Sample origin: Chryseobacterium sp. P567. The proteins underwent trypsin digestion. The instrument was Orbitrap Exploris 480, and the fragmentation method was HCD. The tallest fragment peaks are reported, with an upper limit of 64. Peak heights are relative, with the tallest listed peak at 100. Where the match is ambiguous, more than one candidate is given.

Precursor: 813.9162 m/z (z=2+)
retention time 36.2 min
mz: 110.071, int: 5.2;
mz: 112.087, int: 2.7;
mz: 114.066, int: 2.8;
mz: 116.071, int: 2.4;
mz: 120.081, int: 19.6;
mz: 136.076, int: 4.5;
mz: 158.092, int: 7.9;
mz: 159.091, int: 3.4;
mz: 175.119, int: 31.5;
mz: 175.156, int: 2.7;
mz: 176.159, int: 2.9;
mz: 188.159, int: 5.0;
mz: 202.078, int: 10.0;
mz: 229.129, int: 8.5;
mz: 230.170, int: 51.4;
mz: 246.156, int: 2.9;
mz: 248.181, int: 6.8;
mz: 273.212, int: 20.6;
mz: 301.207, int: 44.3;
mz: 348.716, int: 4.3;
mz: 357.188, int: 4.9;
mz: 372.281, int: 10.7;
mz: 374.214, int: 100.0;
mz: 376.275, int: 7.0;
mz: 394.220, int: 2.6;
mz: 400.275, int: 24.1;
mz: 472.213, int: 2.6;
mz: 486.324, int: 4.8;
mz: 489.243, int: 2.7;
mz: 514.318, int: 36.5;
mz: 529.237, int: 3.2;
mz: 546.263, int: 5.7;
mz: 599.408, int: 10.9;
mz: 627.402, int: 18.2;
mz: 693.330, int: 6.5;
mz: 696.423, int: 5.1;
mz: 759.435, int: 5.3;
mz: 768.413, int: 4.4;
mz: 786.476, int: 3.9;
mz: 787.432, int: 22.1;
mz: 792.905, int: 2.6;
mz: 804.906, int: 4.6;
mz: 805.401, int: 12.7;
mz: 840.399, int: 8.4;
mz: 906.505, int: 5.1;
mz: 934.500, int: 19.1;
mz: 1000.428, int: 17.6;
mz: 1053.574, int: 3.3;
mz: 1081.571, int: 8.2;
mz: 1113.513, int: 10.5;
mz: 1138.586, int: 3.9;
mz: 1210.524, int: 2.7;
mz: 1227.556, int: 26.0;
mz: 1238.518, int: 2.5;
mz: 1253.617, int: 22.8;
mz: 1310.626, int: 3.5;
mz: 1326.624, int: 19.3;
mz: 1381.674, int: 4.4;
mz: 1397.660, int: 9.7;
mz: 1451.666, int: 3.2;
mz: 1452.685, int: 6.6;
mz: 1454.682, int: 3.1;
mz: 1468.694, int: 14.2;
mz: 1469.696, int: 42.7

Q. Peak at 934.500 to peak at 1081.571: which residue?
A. The peaks are 147.071 apart, matching phenylalanine (F) with residue mass 147.068.

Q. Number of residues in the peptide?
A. The peptide has 13 residues.

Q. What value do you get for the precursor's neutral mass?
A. 1625.818 Da, which is the difference m/z − 1.00728 multiplied by 2.

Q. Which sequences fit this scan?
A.
#1 [TMT6plex]-AVNIC[Carbamidomethyl]FFGDGAAR [99%]

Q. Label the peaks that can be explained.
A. 175.119 -> y1, 246.156 -> y2, 374.214 -> y4, 489.243 -> y5, 546.263 -> y6, 693.330 -> y7, 840.399 -> y8, 1000.428 -> y9, 1113.513 -> y10, 1227.556 -> y11, 1326.624 -> y12, 301.207 -> b1, 400.275 -> b2, 514.318 -> b3, 627.402 -> b4, 787.432 -> b5, 934.500 -> b6, 1081.571 -> b7, 1138.586 -> b8, 1253.617 -> b9, 1381.674 -> b11, 158.092 -> y1-NH3, 229.129 -> y2-NH3, 357.188 -> y4-NH3, 472.213 -> y5-NH3, 529.237 -> y6-NH3, 1210.524 -> y11-NH3, 273.212 -> a1, 372.281 -> a2, 486.324 -> a3, 599.408 -> a4, 759.435 -> a5, 906.505 -> a6, 1053.574 -> a7, 804.906 -> precursor-H2O 2+, 805.401 -> precursor-NH3 2+, 112.087 -> immonium R-NH3, 120.081 -> immonium F, 230.170 -> tag ion